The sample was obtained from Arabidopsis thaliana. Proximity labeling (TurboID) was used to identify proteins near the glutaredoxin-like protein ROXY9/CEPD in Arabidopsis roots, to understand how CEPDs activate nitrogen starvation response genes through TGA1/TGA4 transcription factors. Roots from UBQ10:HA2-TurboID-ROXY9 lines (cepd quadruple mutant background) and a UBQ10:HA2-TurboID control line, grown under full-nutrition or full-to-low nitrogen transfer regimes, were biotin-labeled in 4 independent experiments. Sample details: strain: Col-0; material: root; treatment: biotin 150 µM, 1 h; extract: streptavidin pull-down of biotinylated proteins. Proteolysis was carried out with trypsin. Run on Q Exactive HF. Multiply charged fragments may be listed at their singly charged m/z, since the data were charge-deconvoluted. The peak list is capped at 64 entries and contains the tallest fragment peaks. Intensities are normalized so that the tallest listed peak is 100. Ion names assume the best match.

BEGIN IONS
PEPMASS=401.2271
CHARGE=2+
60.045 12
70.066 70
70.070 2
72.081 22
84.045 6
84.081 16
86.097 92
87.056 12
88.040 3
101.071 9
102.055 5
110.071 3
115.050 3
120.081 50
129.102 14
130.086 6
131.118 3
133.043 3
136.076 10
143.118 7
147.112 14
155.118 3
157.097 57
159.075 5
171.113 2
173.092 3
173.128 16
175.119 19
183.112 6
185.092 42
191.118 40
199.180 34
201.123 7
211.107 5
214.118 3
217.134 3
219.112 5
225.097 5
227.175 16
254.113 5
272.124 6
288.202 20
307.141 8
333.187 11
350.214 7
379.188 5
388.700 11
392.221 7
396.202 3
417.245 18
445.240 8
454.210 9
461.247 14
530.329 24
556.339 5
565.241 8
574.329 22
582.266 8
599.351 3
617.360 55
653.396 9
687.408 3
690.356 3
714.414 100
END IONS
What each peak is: y1 +R = 175.119, y2 +L = 288.202, y3 +E = 417.245, y4 +L = 530.329, y5 +S = 617.360, y6 +P = 714.414, b2 +SP = 185.092, b3 +S = 272.124, y5-H2O = 599.351, b3-H2O = 254.113, a1 = 60.045, a2 = 157.097, prec-H2O 2+ = 392.221, internal-SL-CO = 173.128, internal-SL-H2O = 183.112, internal-SL = 201.123, imm P = 70.066, imm E-H2O = 84.045, imm L/I = 86.097, imm E = 102.055
Best candidate: SPSLELR
Estimated confidence: secure, 99%
Modified residues: none
Chemical formula: C34H60N10O12
Measured neutral mass: 800.440 Da
Peptide ends: one end was not made by the enzyme
Stretches of unproven order: none